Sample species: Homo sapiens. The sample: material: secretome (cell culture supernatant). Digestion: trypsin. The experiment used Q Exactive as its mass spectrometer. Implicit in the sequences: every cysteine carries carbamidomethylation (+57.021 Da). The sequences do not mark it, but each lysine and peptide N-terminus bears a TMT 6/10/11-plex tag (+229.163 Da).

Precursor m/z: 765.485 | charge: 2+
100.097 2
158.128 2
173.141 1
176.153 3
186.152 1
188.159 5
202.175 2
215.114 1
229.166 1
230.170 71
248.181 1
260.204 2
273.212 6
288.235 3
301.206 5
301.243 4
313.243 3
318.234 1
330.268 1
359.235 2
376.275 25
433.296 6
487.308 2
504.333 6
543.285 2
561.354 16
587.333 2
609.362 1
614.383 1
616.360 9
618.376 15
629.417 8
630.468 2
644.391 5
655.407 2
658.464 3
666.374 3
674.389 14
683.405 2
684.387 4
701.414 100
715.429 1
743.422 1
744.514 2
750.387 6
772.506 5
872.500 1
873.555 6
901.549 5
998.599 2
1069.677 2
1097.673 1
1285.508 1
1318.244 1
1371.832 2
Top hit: AKNEPVGK - confident, 99%
PTMs: only the fixed ones
Chemical formula: C60[13C]12H123N14[15N]3O18
Theoretical neutral mass: 1528.9546 Da
Backbone bonds with an ion: 7 of 7
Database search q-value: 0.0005
Protein: Scaffold attachment factor B1 (SAFB, Q15424)
Taxon: Homo sapiens
Observed mass: 1528.955 Da
Ion assignments:
* 230.170 = whole tag
* 273.212 = a1
* 301.206 = b1
* 376.275 = y1
* 433.296 = y2
* 629.417 = y4
* 630.468 = a2
* 658.464 = b2
* 744.514 = a3
* 772.506 = b3
* 872.500 = y6
* 873.555 = a4
* 901.549 = b4
* 998.599 = b5
* 1069.677 = a6
* 1097.673 = b6